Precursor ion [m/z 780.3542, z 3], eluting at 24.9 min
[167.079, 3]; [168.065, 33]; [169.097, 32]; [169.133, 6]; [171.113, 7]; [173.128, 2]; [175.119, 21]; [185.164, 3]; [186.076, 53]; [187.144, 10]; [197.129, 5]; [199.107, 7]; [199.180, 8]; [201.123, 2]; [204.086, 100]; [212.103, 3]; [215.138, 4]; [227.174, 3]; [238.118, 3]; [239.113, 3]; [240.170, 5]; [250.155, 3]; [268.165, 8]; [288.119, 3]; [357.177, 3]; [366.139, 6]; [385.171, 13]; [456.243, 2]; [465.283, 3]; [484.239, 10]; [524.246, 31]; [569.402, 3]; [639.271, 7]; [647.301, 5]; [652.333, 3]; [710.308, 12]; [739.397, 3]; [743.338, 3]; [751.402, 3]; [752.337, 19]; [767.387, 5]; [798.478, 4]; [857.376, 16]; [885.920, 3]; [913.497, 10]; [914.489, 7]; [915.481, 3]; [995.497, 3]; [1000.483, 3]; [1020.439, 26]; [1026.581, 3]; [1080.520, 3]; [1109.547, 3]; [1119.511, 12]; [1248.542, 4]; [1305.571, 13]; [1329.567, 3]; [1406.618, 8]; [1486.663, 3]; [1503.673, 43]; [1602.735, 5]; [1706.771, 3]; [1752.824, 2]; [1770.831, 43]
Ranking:
1) APVPTGEVYFADSFDR with O-linked sugar of composition HexNAc2Hex1 (+568.212 Da); the site is not settled (probable)
Explained peaks: 168.065 = HexNAc-2H2O oxonium; 169.097 = b2; 169.133 = PV-CO internal; 171.113 = PT-CO internal; 175.119 = y1; 186.076 = HexNAc-H2O oxonium; 197.129 = PV internal; 199.107 = PT internal; 204.086 = HexNAc oxonium; 240.170 = a3; 250.155 = b3-H2O; 268.165 = b3; 288.119 = TGE internal; 366.139 = HexHexNAc oxonium; 385.171 = PTGE internal; 484.239 = PTGEV internal; 524.246 = y4; 639.271 = y5; 647.301 = PTGEVY internal; 652.333 = b7; 710.308 = y6; 743.338 = y13-H2O++; 751.402 = b8; 752.337 = y13++; 857.376 = y7; 885.920 = Y0++; 1020.439 = y8; 1119.511 = y9; 1248.542 = y10; 1305.571 = y11; 1406.618 = y12; 1503.673 = y13; 1602.735 = y14; 1770.831 = Y0

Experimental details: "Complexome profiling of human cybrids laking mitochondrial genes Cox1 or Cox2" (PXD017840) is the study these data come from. The sample was prepared from Homo sapiens. Conditions of this sample: run type: fraction series; strain: 143B osteosarcoma-derived cybrid; genotype: lacking mitochondrial MT-CO1 (Cox1); extract: blue-native gel slice, in-gel tryptic digest; fraction: 30. Proteolysis was carried out with trypsin. Instrument: Q Exactive; fragmentation: HCD.